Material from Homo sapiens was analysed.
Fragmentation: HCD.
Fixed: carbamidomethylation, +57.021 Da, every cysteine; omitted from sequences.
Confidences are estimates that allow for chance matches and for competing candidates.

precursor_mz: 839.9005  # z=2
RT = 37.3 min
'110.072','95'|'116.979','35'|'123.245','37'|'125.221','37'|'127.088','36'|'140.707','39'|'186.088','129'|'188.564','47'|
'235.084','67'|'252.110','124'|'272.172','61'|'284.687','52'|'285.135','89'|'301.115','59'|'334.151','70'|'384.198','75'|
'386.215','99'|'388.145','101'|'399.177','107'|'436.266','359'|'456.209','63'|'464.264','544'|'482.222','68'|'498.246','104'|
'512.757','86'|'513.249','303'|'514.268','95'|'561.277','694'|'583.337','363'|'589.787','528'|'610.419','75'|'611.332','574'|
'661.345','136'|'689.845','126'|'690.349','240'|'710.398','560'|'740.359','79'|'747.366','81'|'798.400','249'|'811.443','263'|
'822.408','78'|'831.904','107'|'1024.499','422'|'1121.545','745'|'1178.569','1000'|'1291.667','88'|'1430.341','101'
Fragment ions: 272.172 = y(2) +PR, 386.215 = y(4) +GG, 514.268 = y(5) +Q, 661.345 = y(6) +F, 798.400 = y(7) +H, 1024.499 = y(9) +PE, 512.757 = y(9)++, 1121.545 = y(10) +P, 561.277 = y(10)++, 1178.569 = y(11) +G, 589.787 = y(11)++, 1291.667 = y(12) +L, 689.845 = y(13)++ +S, 747.366 = y(14)++ +D, 186.088 = b(2) +GQ, 301.115 = b(3) +D, 388.145 = b(4) +S, 285.135 = internal-HF, 110.072 = imm H
Match: GQDSLGPPEHFQGGPR, 0.99
PTMs: none
Chemical formula: C72H107N23O24
Precursor mass error: +0.3 ppm
Bond coverage: 11 of 15
Protein match: Nesprin-4 (SYNE4, Q8N205)
Protein positions: 51-66
Organism: Homo sapiens
Measured neutral mass: 1677.786 Da
Order taken from the database: G1-Q2, P8-E9, P15-R16